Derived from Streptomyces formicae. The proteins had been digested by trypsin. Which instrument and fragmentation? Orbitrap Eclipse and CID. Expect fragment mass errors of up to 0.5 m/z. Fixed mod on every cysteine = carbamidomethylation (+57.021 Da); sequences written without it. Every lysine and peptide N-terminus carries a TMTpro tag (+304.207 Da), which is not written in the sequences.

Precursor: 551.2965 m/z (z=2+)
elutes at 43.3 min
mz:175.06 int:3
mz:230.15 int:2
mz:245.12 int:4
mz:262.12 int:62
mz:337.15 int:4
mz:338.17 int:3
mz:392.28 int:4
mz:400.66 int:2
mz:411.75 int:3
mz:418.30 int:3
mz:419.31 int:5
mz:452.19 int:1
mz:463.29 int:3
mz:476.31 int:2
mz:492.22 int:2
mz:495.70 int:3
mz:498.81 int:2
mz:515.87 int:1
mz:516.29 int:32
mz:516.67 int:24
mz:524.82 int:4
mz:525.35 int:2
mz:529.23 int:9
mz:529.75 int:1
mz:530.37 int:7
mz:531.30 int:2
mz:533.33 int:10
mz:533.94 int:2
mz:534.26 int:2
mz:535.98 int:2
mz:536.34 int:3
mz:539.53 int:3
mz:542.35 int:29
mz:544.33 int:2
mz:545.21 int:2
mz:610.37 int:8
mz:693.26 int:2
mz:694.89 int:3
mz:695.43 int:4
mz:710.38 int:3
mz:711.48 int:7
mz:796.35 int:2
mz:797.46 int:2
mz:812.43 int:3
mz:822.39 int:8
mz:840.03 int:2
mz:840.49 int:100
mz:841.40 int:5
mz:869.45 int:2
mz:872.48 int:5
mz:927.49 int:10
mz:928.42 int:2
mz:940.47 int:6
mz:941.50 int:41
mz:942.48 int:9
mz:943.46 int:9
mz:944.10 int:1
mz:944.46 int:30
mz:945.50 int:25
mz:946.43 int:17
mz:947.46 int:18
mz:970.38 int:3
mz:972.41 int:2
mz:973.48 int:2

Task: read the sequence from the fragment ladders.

The precursor appears at m/z 551.2965 with charge 2+; its neutral mass is 1100.578 Da.

y series, C-terminal end first, starting from the mass of water plus a proton (19.018):
y1 175.06: +156.04 = R
y2 262.12: +87.06 = S
y(n) 710.38: +448.26 = a gap of unknown composition
MH+ - last y ion: 391.21 = S with the terminal +304.21

b ladder from the N-terminus, baseline proton = 1.007:
b1 392.28: +391.27 = S with the terminal +304.21
b2 463.29: +71.01 = A
b3 610.37: +147.08 = F
b4 711.48: +101.11 = T
b5 840.49: +129.01 = E
b6 927.49: +87.00 = S
From the final b ion to the whole peptide (MH+ minus water): 156.09 = R

The peptide SAFTESR is the match, with a theoretical mass of 1100.579 Da.

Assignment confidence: 99%
Fragment ions: 175.06: y1 | 245.12: y2-NH3 | 262.12: y2 | 392.28: b1 | 463.29: b2 | 542.35: parent-H2O 2+ | 610.37: b3 | 710.38: y6 | 711.48: b4 | 812.43: a5 | 822.39: b5-H2O | 840.49: b5 | 841.40: b5 iso1 | 927.49: b6 | 928.42: b6 iso1